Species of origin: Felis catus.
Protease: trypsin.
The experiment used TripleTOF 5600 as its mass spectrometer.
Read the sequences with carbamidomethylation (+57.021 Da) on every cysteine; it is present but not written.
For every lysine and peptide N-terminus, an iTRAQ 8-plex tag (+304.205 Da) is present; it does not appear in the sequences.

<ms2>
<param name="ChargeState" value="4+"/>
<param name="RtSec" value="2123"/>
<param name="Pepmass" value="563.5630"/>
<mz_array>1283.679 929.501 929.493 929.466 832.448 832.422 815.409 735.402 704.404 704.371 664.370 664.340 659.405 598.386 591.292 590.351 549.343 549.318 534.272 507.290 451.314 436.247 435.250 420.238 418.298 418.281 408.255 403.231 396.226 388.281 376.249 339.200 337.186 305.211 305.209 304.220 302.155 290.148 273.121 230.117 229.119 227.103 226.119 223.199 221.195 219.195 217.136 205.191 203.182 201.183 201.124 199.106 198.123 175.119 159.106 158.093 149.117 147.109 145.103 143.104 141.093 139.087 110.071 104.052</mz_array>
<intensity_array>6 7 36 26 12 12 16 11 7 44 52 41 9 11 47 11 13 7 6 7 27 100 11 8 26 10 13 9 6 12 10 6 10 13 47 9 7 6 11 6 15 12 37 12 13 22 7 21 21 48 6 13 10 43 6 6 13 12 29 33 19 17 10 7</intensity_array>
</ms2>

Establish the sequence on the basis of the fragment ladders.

The neutral mass of the precursor (m/z 563.5630, 4+) is 2250.223 Da.

Starting from water plus a proton (19.018), the y series reads from the C-terminus:
y1 175.119: +156.101 = R
y2 290.148: +115.029 = D
y3 403.231: +113.083 = L/I
y4 534.272: +131.041 = M
y5 591.292: +57.020 = G
y6 704.371: +113.079 = L/I
y7 832.422: +128.051 = Q
y8 929.493: +97.071 = P
Whole peptide (MH+) minus the last y ion: 1321.74 = a gap (residues unknown)

Starting from a proton (1.007), the b series reads from the N-terminus:
b1 436.247: +435.240 = M with the terminal +304.21
b2 549.343: +113.096 = L/I
b3 664.370: +115.027 = D

Given the precursor mass, the b ion at 664.370 and the y ion at 929.493 break bonds that are 658.37 apart: a gap (residues unknown)

Sequence with mass gaps: MLD<gap 658.37>PQLGMLDR. L = Leu or Ile.

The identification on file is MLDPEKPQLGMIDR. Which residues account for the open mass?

The gap of 658.37 is PEK[iTRAQ8plex], calculated 658.396.
Peptide mass: 2250.233 Da (calculated).

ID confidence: 99%
Interpreted peaks:
m/z 175.119: y1
m/z 290.148: y2
m/z 403.231: y3
m/z 534.272: y4
m/z 591.292: y5
m/z 704.371: y6
m/z 832.422: y7
m/z 929.493: y8
m/z 436.247: b1
m/z 549.343: b2
m/z 664.370: b3
m/z 158.093: y1-NH3
m/z 273.121: y2-NH3
m/z 815.409: y7-NH3
m/z 408.255: a1
m/z 302.155: internal LGM
m/z 396.226: internal PQLG
m/z 659.405: internal PEK
m/z 104.052: immonium M